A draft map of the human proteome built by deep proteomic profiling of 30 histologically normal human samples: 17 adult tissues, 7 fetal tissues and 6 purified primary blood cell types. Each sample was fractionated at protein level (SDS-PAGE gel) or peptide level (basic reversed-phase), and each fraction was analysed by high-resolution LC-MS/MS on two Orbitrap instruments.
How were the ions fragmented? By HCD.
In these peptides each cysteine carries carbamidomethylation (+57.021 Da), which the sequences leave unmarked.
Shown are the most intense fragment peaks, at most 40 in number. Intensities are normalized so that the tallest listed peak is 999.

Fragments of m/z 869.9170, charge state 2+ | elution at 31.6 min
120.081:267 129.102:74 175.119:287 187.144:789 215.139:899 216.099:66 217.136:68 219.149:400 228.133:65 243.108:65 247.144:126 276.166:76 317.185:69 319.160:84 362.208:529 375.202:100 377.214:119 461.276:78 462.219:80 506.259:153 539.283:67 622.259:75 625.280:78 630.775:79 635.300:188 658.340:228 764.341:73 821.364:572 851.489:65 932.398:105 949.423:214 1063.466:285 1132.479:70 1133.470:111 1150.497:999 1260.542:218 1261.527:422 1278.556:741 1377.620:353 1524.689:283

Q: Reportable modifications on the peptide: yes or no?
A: No.

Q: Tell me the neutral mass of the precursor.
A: The calculation (m/z − 1.00728) × 2 returns 1737.819 Da.

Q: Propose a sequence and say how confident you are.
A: TIFVQSNQGEEETTR
Match probability: 0.99

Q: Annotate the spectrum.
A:
120.081  imm F
175.119  y1
187.144  a2
215.139  b2
216.099  internal-QS
219.149  internal-FV-28
228.133  internal-VQ
243.108  internal-NQ
247.144  internal-FV
276.166  y2
362.208  b3
375.202  internal-FVQ
377.214  y3
461.276  b4
506.259  y4
630.775  y11-18^2
635.300  y5
764.341  y6
821.364  y7
932.398  y8-17
949.423  y8
1063.466  y9
1132.479  y10-18
1133.470  y10-17
1150.497  y10
1260.542  y11-18
1261.527  y11-17
1278.556  y11
1377.620  y12
1524.689  y13

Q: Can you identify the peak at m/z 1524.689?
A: The ion y13 gives the peak at m/z 1524.689; it corresponds to the last 13 residues (FVQSNQGEEETTR), charge 1+.

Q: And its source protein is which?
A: Thioredoxin-like protein 1 (TXNL1, O43396), residues 245 to 259.

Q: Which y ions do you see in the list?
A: y1, y2, y3, y4, y5, y6, y7, y8, y9, y10, y11, y12 and y13.